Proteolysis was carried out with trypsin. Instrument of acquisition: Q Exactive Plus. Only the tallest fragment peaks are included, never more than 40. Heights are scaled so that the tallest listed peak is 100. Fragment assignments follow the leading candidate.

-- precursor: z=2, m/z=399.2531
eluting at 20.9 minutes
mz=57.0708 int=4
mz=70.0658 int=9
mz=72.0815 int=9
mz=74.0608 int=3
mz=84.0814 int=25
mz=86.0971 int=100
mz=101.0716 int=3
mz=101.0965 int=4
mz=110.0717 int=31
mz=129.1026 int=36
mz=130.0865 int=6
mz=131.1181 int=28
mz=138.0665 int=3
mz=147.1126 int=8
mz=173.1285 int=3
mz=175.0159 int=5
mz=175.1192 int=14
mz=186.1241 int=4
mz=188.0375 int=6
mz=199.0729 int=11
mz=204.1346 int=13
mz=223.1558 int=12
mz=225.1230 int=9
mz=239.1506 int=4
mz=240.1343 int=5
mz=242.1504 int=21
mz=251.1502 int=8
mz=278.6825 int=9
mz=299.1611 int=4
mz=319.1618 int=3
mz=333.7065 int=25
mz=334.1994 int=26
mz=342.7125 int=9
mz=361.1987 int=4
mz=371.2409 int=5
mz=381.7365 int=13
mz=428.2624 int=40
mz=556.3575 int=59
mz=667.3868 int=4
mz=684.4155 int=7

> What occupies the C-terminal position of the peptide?
Arginine (R)

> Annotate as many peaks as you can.
mz,ion
70.0658,imm P
72.0815,imm V
84.0814,imm K-NH3
86.0971,imm L/I
101.0716,imm Q
175.1192,y1
186.1241,internal-KG
225.1230,b2-NH3
242.1504,b2
278.6825,y5 2+
334.1994,y6-NH3 2+
342.7125,y6 2+
371.2409,y3
428.2624,y4
556.3575,y5
667.3868,y6-NH3
684.4155,y6

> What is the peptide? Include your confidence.
IQKGPVR
Posterior probability: 0.99